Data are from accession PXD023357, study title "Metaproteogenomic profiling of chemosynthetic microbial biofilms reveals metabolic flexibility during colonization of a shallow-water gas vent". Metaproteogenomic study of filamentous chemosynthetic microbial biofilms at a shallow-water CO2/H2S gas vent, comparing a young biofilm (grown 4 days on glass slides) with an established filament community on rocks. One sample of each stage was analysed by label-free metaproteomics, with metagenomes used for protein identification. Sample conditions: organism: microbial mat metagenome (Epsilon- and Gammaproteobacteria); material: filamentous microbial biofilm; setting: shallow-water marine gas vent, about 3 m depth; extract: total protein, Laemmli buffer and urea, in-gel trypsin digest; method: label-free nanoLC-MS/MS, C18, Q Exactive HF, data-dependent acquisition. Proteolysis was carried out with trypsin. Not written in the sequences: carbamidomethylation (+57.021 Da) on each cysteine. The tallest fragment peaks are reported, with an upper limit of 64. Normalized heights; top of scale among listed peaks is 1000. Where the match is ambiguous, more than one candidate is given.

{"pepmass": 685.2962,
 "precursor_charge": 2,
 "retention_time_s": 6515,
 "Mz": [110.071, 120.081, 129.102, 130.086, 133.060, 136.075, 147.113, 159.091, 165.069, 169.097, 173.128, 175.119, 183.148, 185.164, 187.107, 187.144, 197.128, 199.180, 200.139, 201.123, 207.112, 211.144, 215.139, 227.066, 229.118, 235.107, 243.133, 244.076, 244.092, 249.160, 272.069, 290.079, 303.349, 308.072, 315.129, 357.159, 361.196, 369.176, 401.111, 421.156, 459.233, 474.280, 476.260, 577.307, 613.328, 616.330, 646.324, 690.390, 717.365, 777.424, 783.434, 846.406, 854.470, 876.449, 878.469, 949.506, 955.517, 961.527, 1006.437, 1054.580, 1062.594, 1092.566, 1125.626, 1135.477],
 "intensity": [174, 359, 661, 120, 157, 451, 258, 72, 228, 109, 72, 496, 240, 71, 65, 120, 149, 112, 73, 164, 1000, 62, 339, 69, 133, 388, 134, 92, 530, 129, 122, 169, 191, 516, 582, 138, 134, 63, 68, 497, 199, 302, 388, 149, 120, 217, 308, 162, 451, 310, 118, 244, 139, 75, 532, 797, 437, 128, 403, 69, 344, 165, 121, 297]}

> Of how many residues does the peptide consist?
A total of 11 residues.

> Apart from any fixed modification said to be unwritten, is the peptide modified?
Nope.

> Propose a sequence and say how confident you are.
SFECEAGDIWR - 0.99

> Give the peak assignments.
120.081 = imm(F); 159.091 = imm(W); 175.119 = y1; 207.112 = a2; 235.107 = b2; 244.092 = int(AGD); 361.196 = y2; 474.280 = y3; 646.324 = y5; 717.365 = y6; 846.406 = y7; 1006.437 = y8; 1135.477 = y9

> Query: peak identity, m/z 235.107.
The ion b2 gives the peak at m/z 235.107; it corresponds to the first 2 residues (SF), charge 1+.